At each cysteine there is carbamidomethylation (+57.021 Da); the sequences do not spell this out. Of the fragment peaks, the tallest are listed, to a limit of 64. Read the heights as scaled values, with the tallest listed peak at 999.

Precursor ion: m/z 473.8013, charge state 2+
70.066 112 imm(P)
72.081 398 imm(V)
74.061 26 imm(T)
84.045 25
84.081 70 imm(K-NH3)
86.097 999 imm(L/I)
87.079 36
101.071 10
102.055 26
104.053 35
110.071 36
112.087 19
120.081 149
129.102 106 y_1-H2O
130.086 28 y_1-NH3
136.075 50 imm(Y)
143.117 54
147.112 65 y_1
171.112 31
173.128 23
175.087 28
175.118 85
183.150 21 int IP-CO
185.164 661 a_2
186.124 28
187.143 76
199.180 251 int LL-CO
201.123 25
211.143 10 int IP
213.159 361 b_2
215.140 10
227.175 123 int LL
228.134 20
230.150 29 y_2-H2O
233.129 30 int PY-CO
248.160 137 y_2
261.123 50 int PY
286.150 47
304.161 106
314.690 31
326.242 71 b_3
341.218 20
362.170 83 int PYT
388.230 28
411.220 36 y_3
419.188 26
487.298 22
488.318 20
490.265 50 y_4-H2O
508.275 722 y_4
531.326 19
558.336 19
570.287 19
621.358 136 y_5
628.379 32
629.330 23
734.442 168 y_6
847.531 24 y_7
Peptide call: VLLIPYTK
How sure: firm, 99%
Modified residues: none; Precursor mass error: -2.0 ppm; Intensity explained: 81%; Bond coverage: 7 of 7; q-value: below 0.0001

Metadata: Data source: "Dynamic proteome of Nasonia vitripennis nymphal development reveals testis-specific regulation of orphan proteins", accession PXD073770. organism=Nasonia vitripennis. Proteolysis was carried out with trypsin. Instrument: Q Exactive HF.